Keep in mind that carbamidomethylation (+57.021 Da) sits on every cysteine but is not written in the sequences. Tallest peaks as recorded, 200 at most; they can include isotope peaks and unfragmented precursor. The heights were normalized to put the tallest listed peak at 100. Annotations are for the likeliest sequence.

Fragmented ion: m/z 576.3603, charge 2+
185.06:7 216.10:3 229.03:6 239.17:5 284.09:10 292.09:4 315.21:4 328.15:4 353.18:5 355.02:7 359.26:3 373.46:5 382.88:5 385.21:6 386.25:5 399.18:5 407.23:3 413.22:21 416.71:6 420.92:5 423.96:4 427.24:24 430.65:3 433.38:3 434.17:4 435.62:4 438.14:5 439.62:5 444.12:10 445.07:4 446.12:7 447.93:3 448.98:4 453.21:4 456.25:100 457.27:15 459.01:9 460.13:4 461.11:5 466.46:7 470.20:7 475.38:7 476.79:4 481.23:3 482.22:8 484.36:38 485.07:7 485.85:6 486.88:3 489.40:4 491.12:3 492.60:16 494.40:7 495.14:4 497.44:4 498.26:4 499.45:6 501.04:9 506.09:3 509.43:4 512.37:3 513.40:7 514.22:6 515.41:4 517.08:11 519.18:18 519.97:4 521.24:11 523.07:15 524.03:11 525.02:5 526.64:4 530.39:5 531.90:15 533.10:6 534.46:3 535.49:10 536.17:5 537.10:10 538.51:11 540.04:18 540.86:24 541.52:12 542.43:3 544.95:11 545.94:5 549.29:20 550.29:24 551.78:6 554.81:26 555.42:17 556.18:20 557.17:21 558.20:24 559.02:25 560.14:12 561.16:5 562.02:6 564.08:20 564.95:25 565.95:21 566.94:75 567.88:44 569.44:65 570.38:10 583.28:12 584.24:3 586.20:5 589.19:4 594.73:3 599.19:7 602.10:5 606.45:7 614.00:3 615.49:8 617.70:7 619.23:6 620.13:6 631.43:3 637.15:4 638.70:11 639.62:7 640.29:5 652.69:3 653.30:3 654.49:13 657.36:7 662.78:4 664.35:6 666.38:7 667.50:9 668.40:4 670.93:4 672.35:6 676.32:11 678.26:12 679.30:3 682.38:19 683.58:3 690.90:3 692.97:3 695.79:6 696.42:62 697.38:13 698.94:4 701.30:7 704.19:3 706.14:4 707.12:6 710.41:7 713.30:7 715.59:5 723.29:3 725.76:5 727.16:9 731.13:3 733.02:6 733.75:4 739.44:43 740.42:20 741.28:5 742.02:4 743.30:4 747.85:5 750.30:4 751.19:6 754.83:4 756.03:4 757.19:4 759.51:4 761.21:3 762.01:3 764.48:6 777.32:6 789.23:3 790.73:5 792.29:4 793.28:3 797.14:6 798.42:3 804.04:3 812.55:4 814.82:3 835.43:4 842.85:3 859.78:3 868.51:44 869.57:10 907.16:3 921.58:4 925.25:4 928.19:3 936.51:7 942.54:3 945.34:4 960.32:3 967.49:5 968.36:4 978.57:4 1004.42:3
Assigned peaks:
mz,ion
359.26,y3
456.25,y4
569.44,y5
682.38,y6
739.44,y7
868.51,y8
484.36,y9^2
540.86,y10^2
284.09,b3
413.22,b4
470.20,b5
583.28,b6
696.42,b7
385.21,a4
566.94,prec-H2O^2
457.27,y4+i
570.38,y5+i
584.24,b6+i
697.38,b7+i
740.42,y7+i
869.57,y8+i
Shortlist: {"ALVEGIIPAIR": 0.99}
Monoisotopic mass: 1150.7074 Da
Precursor error: -1.2 ppm
Explained intensity: 33%
Bonds covered: 8 of 10
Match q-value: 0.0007
Precursor neutral mass: 1150.706 Da
Order not shown by the fragments: A9-R11

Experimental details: Digestion enzyme: trypsin. Fragmentation | CID. The fragment scans are low resolution (about ±0.5 m/z).